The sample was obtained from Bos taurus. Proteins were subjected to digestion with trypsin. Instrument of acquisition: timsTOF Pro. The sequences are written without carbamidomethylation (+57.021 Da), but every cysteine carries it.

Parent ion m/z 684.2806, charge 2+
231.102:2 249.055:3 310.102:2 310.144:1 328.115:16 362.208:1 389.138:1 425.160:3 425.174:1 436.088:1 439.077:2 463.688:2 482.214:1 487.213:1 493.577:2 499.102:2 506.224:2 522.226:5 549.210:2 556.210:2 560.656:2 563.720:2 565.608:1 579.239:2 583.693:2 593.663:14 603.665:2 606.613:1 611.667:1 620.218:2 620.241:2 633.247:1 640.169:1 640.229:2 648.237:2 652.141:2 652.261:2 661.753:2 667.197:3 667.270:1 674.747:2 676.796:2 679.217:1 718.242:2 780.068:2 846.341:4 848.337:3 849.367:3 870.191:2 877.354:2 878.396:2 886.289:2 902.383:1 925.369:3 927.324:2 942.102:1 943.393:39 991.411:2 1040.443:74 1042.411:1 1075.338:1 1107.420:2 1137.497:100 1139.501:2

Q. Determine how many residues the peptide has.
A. The peptide is 12 residues long.

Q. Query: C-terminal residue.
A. That is lysine (K).

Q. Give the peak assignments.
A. 310.102 -> b(3)-H2O | 328.115 -> b(3) | 425.160 -> b(4) | 463.688 -> y(8)-NH3++ | 487.213 -> y(4)-H2O | 522.226 -> b(5) | 620.241 -> y(5) | 846.341 -> y(7) | 925.369 -> y(8)-H2O | 943.393 -> y(8) | 1040.443 -> y(9) | 1107.420 -> b(10) | 1137.497 -> y(10)

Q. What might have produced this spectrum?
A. DDPPPPEDDENK (confidence 99%)

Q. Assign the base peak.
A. m/z 1137.497: y(10), the last 10 residues (PPPPEDDENK), charge 1+.